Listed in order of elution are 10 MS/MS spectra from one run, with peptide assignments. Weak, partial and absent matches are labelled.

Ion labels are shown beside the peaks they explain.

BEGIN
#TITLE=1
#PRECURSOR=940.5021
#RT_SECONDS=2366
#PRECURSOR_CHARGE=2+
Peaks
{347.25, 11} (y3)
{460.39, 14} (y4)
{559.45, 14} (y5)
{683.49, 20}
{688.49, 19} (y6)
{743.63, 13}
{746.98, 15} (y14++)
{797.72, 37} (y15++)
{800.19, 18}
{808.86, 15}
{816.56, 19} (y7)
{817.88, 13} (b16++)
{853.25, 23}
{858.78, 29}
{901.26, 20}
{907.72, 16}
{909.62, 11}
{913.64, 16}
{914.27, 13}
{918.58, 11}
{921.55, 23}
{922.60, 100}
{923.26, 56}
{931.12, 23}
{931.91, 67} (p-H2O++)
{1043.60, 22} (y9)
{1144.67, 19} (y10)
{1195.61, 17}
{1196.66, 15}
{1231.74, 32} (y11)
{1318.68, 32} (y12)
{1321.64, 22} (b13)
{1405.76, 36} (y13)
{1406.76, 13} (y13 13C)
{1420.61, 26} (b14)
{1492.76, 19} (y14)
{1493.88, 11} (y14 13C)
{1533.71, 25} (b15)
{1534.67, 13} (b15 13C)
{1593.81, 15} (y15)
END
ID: GTQTSSSSTNLKEVLTVK [0.99]

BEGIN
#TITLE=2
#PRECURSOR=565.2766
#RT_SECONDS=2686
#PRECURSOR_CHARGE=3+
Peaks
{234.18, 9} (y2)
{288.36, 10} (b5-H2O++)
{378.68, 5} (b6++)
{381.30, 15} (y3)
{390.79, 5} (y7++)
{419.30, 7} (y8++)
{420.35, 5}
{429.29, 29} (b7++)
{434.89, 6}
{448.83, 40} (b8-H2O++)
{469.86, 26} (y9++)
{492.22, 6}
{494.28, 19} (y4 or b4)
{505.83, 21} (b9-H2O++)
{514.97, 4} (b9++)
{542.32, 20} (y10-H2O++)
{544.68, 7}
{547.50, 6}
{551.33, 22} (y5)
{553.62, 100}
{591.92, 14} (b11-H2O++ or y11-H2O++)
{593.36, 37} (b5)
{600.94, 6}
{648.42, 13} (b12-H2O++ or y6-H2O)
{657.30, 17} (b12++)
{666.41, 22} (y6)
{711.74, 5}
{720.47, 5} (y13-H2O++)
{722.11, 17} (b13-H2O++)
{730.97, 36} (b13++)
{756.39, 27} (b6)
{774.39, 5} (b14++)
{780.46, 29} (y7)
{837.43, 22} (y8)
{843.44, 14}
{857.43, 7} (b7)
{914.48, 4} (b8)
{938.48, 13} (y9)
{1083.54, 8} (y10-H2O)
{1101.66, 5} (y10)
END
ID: HVQEVYTGNN[+0.9840]GIFSK [0.95]

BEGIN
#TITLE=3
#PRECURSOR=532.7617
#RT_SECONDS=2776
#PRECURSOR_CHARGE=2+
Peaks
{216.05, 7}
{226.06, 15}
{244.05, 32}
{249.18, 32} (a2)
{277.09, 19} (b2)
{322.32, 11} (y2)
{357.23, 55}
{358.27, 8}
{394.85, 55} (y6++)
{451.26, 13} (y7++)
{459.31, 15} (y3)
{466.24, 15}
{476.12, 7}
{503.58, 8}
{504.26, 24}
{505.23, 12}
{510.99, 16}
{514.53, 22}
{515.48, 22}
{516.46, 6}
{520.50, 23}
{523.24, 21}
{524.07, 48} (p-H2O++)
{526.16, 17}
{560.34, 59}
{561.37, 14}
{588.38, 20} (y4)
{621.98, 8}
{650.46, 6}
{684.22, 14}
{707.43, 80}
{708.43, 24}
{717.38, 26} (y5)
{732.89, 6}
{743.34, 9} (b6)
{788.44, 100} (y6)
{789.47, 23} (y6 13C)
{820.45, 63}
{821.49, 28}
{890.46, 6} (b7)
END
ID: YLAEEHFR [0.99]

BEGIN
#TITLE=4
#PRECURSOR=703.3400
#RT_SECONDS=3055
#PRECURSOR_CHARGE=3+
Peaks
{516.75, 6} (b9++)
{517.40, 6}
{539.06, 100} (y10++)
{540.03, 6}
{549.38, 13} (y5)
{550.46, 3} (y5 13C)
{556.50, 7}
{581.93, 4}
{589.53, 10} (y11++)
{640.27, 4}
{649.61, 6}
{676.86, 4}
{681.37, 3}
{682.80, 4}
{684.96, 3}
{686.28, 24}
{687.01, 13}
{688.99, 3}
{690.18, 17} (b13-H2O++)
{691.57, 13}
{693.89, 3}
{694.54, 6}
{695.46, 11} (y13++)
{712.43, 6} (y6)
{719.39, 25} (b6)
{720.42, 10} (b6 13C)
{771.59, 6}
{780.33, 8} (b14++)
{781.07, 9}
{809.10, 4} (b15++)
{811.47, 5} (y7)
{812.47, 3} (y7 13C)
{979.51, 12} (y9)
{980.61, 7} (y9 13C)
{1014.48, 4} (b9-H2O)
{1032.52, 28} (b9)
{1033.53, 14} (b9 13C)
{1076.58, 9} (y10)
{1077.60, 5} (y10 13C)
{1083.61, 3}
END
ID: AHFTYVPDTPPAVYGDTTR [0.90]

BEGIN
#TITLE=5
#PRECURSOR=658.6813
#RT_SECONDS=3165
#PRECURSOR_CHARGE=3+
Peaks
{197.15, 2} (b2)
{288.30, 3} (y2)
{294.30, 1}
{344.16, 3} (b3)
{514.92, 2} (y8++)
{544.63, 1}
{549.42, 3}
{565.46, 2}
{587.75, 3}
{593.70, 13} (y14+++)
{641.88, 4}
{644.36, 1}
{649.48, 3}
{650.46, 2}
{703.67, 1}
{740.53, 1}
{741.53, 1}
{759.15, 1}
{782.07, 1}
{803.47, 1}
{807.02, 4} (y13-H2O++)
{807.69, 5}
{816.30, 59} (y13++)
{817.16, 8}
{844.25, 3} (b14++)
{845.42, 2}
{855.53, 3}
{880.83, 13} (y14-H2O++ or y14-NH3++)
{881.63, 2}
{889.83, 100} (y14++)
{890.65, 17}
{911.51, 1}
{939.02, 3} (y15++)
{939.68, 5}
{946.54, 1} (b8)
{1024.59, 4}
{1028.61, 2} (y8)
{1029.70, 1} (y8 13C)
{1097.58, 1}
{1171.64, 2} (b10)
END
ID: PVFPQYLTPKQEEELR [0.99]

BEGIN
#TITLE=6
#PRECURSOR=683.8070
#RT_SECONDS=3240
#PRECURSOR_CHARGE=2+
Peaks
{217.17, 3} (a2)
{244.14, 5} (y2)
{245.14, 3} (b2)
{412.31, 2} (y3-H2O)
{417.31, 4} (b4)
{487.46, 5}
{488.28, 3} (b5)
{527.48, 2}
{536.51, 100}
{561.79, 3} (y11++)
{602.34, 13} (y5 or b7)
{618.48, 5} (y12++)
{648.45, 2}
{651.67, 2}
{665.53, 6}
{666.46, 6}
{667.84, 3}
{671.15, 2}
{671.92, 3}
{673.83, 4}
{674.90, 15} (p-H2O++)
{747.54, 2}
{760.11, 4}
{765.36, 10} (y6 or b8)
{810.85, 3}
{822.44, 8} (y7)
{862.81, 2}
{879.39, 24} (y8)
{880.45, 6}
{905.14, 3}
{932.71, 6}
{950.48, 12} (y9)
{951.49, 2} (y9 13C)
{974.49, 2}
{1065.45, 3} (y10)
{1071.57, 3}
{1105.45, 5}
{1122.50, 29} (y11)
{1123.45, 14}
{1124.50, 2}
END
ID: MLGDAGGYN[+0.9840]GWPK [0.99]

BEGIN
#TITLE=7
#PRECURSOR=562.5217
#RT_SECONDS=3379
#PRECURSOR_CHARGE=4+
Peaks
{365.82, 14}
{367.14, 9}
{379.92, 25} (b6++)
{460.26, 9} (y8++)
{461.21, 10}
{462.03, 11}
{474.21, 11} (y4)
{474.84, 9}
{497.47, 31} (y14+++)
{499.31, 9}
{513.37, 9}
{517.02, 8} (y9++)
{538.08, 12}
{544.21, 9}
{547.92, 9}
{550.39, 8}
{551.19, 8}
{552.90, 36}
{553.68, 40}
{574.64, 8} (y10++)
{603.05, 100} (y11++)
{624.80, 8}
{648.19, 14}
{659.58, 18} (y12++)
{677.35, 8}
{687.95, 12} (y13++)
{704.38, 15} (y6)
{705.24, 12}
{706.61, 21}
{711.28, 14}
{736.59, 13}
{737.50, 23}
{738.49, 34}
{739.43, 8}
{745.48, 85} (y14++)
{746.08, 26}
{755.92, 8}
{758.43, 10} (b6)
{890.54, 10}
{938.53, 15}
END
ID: AKWDAWN[+0.9840]GLGDISQDDAKQK [0.75]; alternatively none of these [0.25]

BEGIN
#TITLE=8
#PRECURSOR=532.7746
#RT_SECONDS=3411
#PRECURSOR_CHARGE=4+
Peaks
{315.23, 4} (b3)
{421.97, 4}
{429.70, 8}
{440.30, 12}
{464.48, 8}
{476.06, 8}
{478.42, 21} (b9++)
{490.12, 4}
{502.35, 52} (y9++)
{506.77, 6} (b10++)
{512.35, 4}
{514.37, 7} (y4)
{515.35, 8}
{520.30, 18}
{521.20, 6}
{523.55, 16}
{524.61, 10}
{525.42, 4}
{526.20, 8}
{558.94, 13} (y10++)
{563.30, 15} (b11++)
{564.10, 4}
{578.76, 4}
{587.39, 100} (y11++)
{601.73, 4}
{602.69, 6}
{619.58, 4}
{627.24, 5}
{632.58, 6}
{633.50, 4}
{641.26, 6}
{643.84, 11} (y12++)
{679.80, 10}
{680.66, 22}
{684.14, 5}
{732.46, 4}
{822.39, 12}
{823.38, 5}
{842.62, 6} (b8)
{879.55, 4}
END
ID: GEKPLIGFIGLGNM[+15.9949]GNHMAR [0.80]; alternatively GEKPLIGFIGLGNMGNHM[+15.9949]AR [0.10]
The doubt is over which residue is modified.

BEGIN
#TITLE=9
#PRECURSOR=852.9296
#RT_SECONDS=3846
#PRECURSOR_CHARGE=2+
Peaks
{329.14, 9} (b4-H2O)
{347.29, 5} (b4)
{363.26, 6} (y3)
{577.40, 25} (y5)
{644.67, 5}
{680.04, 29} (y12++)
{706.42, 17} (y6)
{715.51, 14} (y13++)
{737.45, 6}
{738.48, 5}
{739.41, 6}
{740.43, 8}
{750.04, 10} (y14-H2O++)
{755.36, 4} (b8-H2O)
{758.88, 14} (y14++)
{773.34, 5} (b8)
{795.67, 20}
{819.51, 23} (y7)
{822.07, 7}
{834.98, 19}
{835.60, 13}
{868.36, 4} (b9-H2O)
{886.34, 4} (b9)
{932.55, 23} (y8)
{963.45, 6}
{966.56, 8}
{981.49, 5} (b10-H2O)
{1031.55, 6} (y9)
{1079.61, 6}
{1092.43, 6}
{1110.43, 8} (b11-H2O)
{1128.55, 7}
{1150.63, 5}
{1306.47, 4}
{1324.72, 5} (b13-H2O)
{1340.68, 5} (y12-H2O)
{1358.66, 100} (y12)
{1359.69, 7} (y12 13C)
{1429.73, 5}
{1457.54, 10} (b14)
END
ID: STSAPDDVILETIDTK [0.99]

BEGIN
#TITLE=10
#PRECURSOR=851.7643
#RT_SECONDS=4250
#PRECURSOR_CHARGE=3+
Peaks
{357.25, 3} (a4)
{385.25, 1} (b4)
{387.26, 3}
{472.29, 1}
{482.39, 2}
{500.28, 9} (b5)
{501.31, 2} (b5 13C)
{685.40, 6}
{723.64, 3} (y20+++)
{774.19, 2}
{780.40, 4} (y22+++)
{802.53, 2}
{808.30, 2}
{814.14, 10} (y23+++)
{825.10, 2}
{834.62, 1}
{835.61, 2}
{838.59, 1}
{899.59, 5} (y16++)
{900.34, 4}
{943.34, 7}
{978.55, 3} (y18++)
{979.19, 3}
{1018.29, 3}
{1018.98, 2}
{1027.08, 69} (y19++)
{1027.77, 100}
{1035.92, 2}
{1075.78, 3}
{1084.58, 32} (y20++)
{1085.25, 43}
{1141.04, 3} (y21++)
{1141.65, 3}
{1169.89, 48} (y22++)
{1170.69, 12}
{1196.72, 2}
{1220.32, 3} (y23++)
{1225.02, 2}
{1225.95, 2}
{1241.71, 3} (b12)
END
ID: ITGLDPASPLFEDTEFGISKESAK with an M+1 precursor [0.55]; alternatively ITGLDPASPLFEDTDFAISKESAK with an M+1 precursor [0.35]
More than one sequence is compatible with the scan.

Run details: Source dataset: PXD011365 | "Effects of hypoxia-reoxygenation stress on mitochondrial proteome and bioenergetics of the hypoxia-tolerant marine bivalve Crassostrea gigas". Species of origin: Magallana gigas. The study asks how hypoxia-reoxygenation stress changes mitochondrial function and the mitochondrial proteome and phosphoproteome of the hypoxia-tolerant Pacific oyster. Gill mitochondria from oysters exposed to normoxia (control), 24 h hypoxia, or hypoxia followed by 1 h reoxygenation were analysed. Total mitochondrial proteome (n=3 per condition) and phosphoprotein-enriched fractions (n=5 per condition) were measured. The sample: material: gill mitochondria. Enzyme: trypsin. Which fragmentation method? CID. Fragment m/z values are accurate only to about 0.5.